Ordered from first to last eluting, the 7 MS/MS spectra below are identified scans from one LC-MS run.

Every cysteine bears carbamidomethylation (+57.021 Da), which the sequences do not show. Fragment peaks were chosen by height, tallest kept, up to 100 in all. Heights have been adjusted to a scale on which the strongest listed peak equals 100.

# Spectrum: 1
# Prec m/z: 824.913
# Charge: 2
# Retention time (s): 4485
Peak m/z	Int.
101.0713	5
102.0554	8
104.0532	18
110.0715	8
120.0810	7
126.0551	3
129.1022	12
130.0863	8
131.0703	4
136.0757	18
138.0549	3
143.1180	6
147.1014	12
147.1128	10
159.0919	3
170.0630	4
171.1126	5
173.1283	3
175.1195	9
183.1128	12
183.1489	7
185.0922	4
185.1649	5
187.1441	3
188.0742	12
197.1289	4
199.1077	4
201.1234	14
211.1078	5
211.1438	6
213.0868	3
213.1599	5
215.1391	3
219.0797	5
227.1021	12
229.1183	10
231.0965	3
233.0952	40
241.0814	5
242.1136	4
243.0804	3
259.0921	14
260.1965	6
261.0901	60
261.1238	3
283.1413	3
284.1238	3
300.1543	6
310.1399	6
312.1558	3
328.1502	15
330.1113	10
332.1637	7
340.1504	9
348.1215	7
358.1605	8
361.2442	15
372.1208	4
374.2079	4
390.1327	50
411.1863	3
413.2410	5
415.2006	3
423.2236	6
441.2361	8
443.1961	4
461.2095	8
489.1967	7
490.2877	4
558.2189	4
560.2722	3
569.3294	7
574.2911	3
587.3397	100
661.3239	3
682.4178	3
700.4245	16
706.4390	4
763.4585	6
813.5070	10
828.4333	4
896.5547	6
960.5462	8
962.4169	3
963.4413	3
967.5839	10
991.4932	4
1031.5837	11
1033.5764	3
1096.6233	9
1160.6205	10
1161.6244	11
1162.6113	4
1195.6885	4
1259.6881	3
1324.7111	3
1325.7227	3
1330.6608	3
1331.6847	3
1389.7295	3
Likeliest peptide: MEEVEAM(+15.99)LLPETLK (confidence 0.99)
Calculated monoisotopic mass: 1647.8099 Da
From protein: Alpha-1-antichymotrypsin (SERPINA3, P01011)
Order taken from the database: M1-E2
Ions assigned:
- 587.3397: y5
- 261.0901: b2
- 390.1327: b3
- 233.0952: a2
- 104.0532: immonium M
- 700.4245: y6
- 328.1502: int PET
- 361.2442: y3
- 201.1234: int EV-CO
- 259.0921: int EE
- 129.1022: y1-H2O
- 227.1021: int PE
- 1161.6244: y10 isotope
- 1031.5837: y9
- 147.1128: y1
- 967.5839: y9-CH4SO
- 229.1183: int EV
- 1160.6205: y10
- 330.1113: int EAM(+15.99)-H2O
- 813.5070: y7
- 1096.6233: y10-CH4SO
- 340.1504: int EEV-H2O
- 960.5462: y8
- 461.2095: a4
- 358.1605: int EEV
- 441.2361: int LPET
- 102.0554: immonium E
- 130.0863: y1-NH3
- 348.1215: int EAM(+15.99)
- 332.1637: int AM(+15.99)L
- 569.3294: y5-H2O
- 183.1489: int LP-CO
- 489.1967: b4
- 310.1399: int PET-H2O
- 211.1438: int LP
- 260.1965: y2
- 300.1543: int VEA
- 219.0797: int AM(+15.99)
- 241.0814: int EE-H2O
- 211.1078: int EV-H2O
- 374.2079: int M(+15.99)LL
- 199.1077: int PE-CO
- 1195.6885: y11-CH4SO
- 197.1289: int TL-H2O
- 490.2877: y4
- 372.1208: b3-H2O
- 231.0965: int ET
- 215.1391: int TL
- 1259.6881: y11
- 187.1441: int TL-CO
- 682.4178: y6-H2O
- 213.0868: int ET-H2O
- 243.0804: b2-H2O

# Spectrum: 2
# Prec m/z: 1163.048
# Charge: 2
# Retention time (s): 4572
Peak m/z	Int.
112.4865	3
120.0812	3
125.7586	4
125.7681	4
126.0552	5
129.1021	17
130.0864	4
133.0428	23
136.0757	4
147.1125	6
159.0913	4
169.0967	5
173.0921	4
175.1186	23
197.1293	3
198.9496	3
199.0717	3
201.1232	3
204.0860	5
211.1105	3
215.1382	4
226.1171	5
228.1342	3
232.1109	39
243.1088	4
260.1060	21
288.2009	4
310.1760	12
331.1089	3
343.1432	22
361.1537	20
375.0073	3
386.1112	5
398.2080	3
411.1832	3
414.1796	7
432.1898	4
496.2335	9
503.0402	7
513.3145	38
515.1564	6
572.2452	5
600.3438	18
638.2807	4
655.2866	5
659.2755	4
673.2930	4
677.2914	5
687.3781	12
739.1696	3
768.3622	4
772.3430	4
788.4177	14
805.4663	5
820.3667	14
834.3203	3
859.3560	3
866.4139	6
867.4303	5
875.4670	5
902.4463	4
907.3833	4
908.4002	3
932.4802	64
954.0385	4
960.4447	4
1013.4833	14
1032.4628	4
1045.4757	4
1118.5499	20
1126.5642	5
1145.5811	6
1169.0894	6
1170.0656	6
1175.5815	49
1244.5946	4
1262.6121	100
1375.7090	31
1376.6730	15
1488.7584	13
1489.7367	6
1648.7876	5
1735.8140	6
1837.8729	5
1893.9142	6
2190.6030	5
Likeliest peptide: CVTAGTSCLISGWGSTSSPQLR (confidence 0.99)
Calculated monoisotopic mass: 2324.0889 Da
From protein: Kallikrein-11 (KLK11, Q9UBX7)
Order taken from the database: C1-V2, G5-S7, P19-Q20
Ions assigned:
- 1262.6121: y12
- 932.4802: y9
- 1175.5815: y11
- 232.1109: a2
- 513.3145: y4
- 1375.7090: y13
- 175.1186: y1
- 133.0428: a1
- 343.1432: b3-H2O
- 260.1060: b2
- 361.1537: b3
- 1118.5499: y10
- 600.3438: y5
- 788.4177: y7
- 1488.7584: y14
- 687.3781: y6
- 414.1796: b4-H2O
- 1893.9142: y18
- 226.1171: int PQ
- 677.2914: b7
- 572.2452: b6-H2O
- 875.4670: y8
- 1648.7876: y15
- 1045.4757: b10-H2O
- 288.2009: y2
- 432.1898: b4
- 1244.5946: y12-H2O
- 159.0913: immonium W
- 659.2755: b7-H2O
- 173.0921: int TA
- 201.1232: int VT

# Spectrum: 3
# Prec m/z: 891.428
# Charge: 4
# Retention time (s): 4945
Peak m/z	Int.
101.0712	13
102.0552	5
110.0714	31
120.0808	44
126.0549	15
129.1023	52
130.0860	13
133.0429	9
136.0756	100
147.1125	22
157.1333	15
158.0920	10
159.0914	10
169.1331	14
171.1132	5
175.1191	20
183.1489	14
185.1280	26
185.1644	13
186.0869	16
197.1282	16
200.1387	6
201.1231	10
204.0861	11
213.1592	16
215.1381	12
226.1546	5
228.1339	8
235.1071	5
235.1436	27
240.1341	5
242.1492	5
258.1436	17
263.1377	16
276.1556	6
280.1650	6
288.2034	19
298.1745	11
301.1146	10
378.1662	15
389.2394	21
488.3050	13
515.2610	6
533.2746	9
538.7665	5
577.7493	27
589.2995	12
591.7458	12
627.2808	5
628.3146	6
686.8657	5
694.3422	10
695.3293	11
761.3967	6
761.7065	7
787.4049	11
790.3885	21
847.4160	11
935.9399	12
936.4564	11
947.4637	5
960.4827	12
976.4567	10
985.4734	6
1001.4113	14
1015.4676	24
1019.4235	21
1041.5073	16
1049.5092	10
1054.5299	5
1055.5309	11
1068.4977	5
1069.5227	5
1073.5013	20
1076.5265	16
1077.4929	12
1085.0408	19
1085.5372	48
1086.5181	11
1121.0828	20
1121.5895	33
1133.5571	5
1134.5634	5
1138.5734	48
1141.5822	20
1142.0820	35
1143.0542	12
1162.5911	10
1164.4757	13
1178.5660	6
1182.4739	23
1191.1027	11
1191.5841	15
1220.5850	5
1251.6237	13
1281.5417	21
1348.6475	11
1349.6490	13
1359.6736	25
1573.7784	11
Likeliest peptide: VYDLHGSCSYVLAQVCHPKPGDEDFSIVLEK (confidence 0.99)
Calculated monoisotopic mass: 3561.6908 Da
From protein: IgGFc-binding protein (FCGBP, Q9Y6R7)
Order taken from the database: V1-Y2, L4-H5, G6-S9, C16-H17, P18-K19, D22-I27
Ions assigned:
- 136.0756: immonium Y
- 129.1023: y1-H2O
- 1085.5372: y19++ isotope
- 120.0808: immonium F
- 1142.0820: y20++ isotope
- 110.0714: immonium H
- 235.1436: a2
- 1182.4739: b10
- 147.1125: y1
- 790.3885: b21+++
- 389.2394: y3
- 1019.4235: b9
- 1281.5417: b11
- 1141.5822: y20++
- 1085.0408: y19++
- 258.1436: y2-H2O
- 1076.5265: y19-NH3++
- 263.1377: b2
- 378.1662: b3
- 1001.4113: b9-H2O
- 130.0860: y1-NH3
- 1349.6490: y12 isotope
- 488.3050: y4
- 101.0712: immonium Q
- 1251.6237: y11
- 1164.4757: b10-H2O
- 591.7458: b10++
- 935.9399: y16++
- 1348.6475: y12
- 787.4049: y14++
- 1191.1027: y21++
- 847.4160: y15-NH3++
- 1049.5092: y18++
- 133.0429: immonium C(cam)
- 276.1556: y2
- 985.4734: y17++
- 761.3967: y20+++
- 628.3146: b5
- 102.0552: immonium E

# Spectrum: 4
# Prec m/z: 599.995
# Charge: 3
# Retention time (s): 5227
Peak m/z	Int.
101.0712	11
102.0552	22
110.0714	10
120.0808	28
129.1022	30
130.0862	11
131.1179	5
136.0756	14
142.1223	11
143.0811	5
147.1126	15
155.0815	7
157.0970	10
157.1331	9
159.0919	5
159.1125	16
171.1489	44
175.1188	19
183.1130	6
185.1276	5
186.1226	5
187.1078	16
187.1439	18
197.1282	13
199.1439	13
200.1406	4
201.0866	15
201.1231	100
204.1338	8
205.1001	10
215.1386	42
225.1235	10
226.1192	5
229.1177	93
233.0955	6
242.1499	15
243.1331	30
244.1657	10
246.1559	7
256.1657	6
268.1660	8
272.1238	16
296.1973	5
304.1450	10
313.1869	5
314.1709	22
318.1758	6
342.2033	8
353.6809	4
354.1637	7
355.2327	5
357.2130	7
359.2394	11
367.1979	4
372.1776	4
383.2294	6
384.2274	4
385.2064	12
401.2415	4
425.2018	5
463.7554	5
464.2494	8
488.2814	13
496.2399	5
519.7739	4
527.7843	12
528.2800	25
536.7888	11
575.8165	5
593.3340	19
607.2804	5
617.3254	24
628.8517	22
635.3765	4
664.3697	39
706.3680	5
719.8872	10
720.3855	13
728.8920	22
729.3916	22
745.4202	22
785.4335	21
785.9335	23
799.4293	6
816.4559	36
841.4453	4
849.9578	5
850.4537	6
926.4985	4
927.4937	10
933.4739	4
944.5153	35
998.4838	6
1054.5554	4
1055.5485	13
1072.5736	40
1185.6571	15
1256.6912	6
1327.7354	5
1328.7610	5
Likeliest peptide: VELEAALQQAKEELAR (confidence 0.99)
Calculated monoisotopic mass: 1796.9632 Da
From protein: Keratin, type II cytoskeletal 4 (KRT4, P19013)
Order taken from the database: none
Ions assigned:
- 201.1231: a2
- 229.1177: b2
- 215.1386: int EL-CO
- 1072.5736: y9
- 664.3697: y12++
- 816.4559: y7
- 944.5153: y8
- 243.1331: int EL
- 528.2800: y9-NH3++
- 617.3254: y5
- 785.9335: y14++ isotope
- 102.0552: immonium E
- 628.8517: y11++
- 729.3916: y13++ isotope
- 314.1709: int LEA
- 745.4202: y6
- 728.8920: y13++
- 785.4335: y14++
- 593.3340: y10++
- 175.1188: y1
- 272.1238: int EAA
- 242.1499: int LQ
- 1185.6571: y10
- 201.0866: int EA
- 1055.5485: y9-NH3
- 488.2814: y4
- 720.3855: y13-H2O++ isotope
- 385.2064: int LEAA
- 527.7843: y9-H2O++
- 101.0712: immonium Q
- 359.2394: y3
- 536.7888: y9++
- 719.8872: y13-H2O++
- 927.4937: y8-NH3
- 225.1235: int EL-H2O
- 157.1331: int AL-CO
- 464.2494: y8-NH3++
- 342.2033: b3
- 246.1559: y2
- 354.1637: int ELE-H2O
- 850.4537: y15++ isotope
- 256.1657: int AAL
- 799.4293: y7-NH3
- 1256.6912: y11
- 849.9578: y15++
- 463.7554: y8-H2O++
- 185.1276: int AL
- 313.1869: int ALQ
- 143.0811: int AA
- 1327.7354: y12
- 926.4985: y8-H2O
- 372.1776: int ELE
- 841.4453: y15-NH3++
- 1054.5554: y9-H2O
- 200.1406: int AK

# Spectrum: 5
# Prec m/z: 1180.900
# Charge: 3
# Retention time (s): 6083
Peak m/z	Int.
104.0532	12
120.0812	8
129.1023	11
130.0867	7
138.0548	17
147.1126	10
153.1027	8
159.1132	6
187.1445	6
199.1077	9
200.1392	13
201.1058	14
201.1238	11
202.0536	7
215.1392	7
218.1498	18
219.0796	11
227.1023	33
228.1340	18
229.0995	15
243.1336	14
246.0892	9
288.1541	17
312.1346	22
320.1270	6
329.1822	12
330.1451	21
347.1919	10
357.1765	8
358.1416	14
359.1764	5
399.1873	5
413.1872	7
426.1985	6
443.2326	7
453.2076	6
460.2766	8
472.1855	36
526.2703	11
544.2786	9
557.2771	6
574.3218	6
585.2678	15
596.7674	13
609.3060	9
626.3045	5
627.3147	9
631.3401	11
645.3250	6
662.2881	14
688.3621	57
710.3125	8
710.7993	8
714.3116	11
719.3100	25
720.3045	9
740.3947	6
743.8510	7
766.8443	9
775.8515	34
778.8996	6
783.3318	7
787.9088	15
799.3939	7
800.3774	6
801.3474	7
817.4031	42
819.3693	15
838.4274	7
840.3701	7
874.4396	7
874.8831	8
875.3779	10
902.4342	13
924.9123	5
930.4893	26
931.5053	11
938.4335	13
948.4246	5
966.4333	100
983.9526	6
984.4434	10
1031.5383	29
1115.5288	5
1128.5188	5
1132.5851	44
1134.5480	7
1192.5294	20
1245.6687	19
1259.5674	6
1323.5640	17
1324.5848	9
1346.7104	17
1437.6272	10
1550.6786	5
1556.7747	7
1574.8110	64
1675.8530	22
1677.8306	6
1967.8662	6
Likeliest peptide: AM(+15.99)TVDREFPEMNLESVTPMTLTTLEGGNLEAK (confidence 0.99)
Calculated monoisotopic mass: 3539.6834 Da
From protein: Lipocalin-1 (LCN1, P31025)
Order taken from the database: A1-M2, V4-E7, P9-E10, S15-V16, P18-M19
Ions assigned:
- 966.4333: b8
- 1574.8110: y15
- 688.3621: y7
- 1132.5851: y11
- 817.4031: y8
- 472.1855: int PEMN
- 775.8515: b13++
- 227.1023: int PE
- 1031.5383: y10
- 930.4893: y9
- 719.3100: b12++
- 1675.8530: y16
- 312.1346: int TPM-H2O
- 330.1451: int TPM
- 1192.5294: b10
- 1245.6687: y12
- 218.1498: y2
- 228.1340: int NL
- 1346.7104: y13
- 288.1541: int SVT
- 1323.5640: b11
- 229.0995: int PM
- 819.3693: b7
- 787.9088: y15++
- 585.2678: int PEMNL
- 358.1416: int PEM
- 201.1058: int PM-CO
- 662.2881: b11++
- 243.1336: int LE
- 902.4342: b8-CH4SO
- 596.7674: b10++
- 200.1392: y2-H2O
- 938.4335: a8
- 104.0532: immonium M
- 329.1822: y3-H2O
- 714.3116: int PEMNLE
- 219.0796: b2
- 631.3401: y6
- 129.1023: y1-H2O
- 201.1238: y2-NH3
- 875.3779: b15-NH3++
- 147.1126: y1
- 347.1919: y3
- 199.1077: int TP
- 766.8443: b13-H2O++
- 544.2786: int PMTLT
- 246.0892: int MN
- 710.7993: b12-NH3++
- 120.0812: immonium F
- 460.2766: y4
- 874.8831: b15-H2O++
- 357.1765: int NLE
- 801.3474: b7-H2O
- 443.2326: int PMTL
- 215.1392: int TL
- 840.3701: b14++
- 799.3939: y8-H2O
- 130.0867: y1-NH3
- 838.4274: y16++
- 983.9526: b17++
- 778.8996: y15-H2O++
- 1259.5674: b11-CH4SO
- 645.3250: int PMTLTT
- 800.3774: y8-NH3
- 320.1270: b3
- 187.1445: int TL-CO
- 574.3218: y5
- 948.4246: b8-H2O
- 359.1764: int MNL
- 924.9123: b16-NH3++

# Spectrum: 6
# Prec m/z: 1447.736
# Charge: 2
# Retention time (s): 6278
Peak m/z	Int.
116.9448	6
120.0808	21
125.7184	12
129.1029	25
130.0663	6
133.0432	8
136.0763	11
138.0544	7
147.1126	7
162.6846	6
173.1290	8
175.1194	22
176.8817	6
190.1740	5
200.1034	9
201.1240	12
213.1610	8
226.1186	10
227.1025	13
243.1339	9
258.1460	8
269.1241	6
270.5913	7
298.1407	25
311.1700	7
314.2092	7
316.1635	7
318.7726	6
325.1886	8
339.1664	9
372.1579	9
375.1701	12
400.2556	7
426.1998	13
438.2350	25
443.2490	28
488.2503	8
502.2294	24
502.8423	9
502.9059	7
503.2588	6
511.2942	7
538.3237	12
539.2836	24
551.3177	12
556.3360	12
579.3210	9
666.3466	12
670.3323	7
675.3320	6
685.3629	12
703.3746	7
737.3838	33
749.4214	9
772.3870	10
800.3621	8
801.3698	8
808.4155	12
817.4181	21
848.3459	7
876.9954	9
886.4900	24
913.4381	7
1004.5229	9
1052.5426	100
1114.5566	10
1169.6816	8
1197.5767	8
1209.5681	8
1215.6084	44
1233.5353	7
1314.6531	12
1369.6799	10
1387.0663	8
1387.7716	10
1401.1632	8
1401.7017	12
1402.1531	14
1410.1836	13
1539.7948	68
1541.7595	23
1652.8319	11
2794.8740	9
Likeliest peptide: TVLELM(+15.99)NPEAQLPQVYPFAADLYQK (confidence 0.99)
Calculated monoisotopic mass: 2893.4572 Da
From protein: Ras GTPase-activating-like protein IQGAP1 (IQGAP1, P46940)
Order taken from the database: T1-V2, P8-A10, Q11-L12, P13-Q14, P17-F18, Y23-Q24
Ions assigned:
- 1052.5426: y9
- 1539.7948: y13
- 1215.6084: y10
- 737.3838: y6
- 443.2490: b4
- 129.1029: y1-H2O
- 438.2350: y3
- 298.1407: int PEA
- 502.2294: int PFAAD
- 539.2836: int PEAQL
- 120.0808: immonium F
- 817.4181: b7
- 227.1025: int PE
- 426.1998: int PEAQ
- 375.1701: int LM(+15.99)N
- 1314.6531: y11
- 808.4155: y7
- 551.3177: y4
- 556.3360: b5
- 538.3237: b5-H2O
- 666.3466: y5
- 685.3629: b6-H2O
- 201.1240: b2
- 136.0763: immonium Y
- 1114.5566: b10
- 226.1186: int PQ
- 243.1339: int LE
- 200.1034: int AQ
- 1197.5767: y10-H2O
- 258.1460: y2-NH3
- 173.1290: a2
- 213.1610: int VL
- 488.2503: int PQVY
- 325.1886: int PQV
- 147.1126: y1
- 703.3746: b6
- 316.1635: int PFA
- 314.2092: b3

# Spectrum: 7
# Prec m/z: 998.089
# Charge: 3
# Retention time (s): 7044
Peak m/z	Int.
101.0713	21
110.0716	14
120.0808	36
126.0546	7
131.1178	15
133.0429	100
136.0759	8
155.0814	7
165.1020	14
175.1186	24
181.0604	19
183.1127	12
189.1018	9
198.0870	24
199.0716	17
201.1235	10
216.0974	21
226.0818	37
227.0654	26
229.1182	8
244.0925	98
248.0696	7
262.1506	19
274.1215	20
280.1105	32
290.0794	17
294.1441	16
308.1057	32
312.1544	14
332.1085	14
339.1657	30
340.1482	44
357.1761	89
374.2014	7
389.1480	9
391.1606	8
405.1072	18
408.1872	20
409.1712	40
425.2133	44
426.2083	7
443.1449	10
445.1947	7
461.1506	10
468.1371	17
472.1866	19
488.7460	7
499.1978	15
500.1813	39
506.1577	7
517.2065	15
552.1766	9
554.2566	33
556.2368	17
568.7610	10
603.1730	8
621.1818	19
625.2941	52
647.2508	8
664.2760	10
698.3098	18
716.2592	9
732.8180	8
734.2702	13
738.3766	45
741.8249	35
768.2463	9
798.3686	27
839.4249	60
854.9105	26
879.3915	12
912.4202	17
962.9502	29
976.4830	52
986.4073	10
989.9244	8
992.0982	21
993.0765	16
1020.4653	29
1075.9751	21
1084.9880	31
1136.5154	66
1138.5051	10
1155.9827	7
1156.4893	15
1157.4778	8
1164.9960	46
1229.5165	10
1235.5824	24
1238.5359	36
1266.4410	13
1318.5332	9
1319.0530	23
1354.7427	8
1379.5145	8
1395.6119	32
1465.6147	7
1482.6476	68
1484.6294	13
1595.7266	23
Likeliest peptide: QDLCFCEDTDLLSCVCHTLAEYSR (confidence 0.99)
Calculated monoisotopic mass: 2991.2507 Da
From protein: Mucin-5AC (MUC5AC, P98088)
Order taken from the database: Q1-D2
Ions assigned:
- 133.0429: immonium C(cam)
- 244.0925: b2
- 357.1761: b3
- 1482.6476: y12
- 1136.5154: y9
- 839.4249: y7
- 976.4830: y8
- 625.2941: y5
- 1164.9960: y19++
- 738.3766: y6
- 425.2133: y3
- 340.1482: b3-NH3
- 500.1813: b4-NH3
- 226.0818: b2-H2O
- 120.0808: immonium F
- 1238.5359: y20++
- 741.8249: y12++
- 554.2566: y4
- 280.1105: int CF-CO
- 308.1057: int CF
- 1395.6119: y11
- 1084.9880: y18++
- 339.1657: b3-H2O
- 962.9502: y16++
- 1020.4653: y17++
- 798.3686: y13++
- 227.0654: b2-NH3
- 854.9105: y14++
- 1235.5824: y10
- 175.1186: y1
- 1595.7266: y13
- 216.0974: a2
- 101.0713: a1
- 1075.9751: y18-H2O++
- 274.1215: int LC
- 408.1872: y3-NH3
- 262.1506: y2
- 698.3098: y11++
- 405.1072: int CED
- 290.0794: int CE
- 912.4202: y15++
- 468.1371: int CFC
- 517.2065: b4
- 499.1978: b4-H2O
- 1156.4893: y19-NH3++
- 332.1085: int DTD
- 110.0716: immonium H
- 1266.4410: b10-H2O
- 183.1127: int LS-H2O
- 568.7610: y9++
- 461.1506: int EDTD
- 201.1235: int LS
- 1229.5165: y20-H2O++
- 664.2760: b5
- 389.1480: int DLC
- 552.1766: int FCED
- 732.8180: y12-H2O++
- 229.1182: int DL
- 136.0759: immonium Y
- 1379.5145: b11-H2O
- 647.2508: b5-NH3
- 1155.9827: y19-H2O++
- 248.0696: int SC
- 506.1577: int CEDT
- 1465.6147: y12-NH3
- 488.7460: y8++
- 445.1947: int DTDL

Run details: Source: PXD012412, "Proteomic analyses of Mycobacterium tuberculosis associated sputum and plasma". Species in the dataset: Mycobacterium tuberculosis and Homo sapiens. Proteins digested by filter-aided sample preparation (FASP) with trypsin; shotgun LC-MS/MS on an Ultimate 3000 nano-LC coupled to a Q Exactive mass spectrometer, data-dependent acquisition. Recorded for this sample: extract: FASP tryptic digest. Digestion of the proteins employed trypsin. MS instrument: Q Exactive | fragmentation: HCD.